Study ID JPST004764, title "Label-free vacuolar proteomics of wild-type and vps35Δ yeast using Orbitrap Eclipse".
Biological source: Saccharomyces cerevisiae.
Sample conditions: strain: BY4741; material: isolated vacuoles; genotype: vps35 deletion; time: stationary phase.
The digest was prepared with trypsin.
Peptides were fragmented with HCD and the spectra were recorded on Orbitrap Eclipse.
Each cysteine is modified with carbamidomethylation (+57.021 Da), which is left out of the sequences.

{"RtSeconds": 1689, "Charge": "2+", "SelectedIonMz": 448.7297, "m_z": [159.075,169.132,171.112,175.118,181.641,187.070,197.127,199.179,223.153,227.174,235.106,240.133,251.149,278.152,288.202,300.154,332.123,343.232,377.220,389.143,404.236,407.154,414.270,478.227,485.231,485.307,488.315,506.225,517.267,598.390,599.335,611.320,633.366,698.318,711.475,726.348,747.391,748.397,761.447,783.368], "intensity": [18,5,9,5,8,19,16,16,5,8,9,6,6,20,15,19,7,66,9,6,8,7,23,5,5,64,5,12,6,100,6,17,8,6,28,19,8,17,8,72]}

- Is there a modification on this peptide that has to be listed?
  No, none.

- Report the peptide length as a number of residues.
  A total of 8 residues.

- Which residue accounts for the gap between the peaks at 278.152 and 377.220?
  Spacing 99.068 -> valine (V), residue mass 99.068.

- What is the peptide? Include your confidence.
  {"LGDSFVMK": 0.99}

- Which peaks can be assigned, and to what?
  b2 (171.112) | y2 (278.152) | y3 (377.220) | internal-GDSF (407.154) | y5 (611.320) | y6 (726.348) | y7 (783.368)
Apparently also in the isolation window: DAIIAAPVK/2 at m/z 449.27, with b2 (187.070) | b3 (300.154) | y3 (343.232) | y4 (414.270) | y5 (485.307) | y6 (598.390) | y7 (711.475)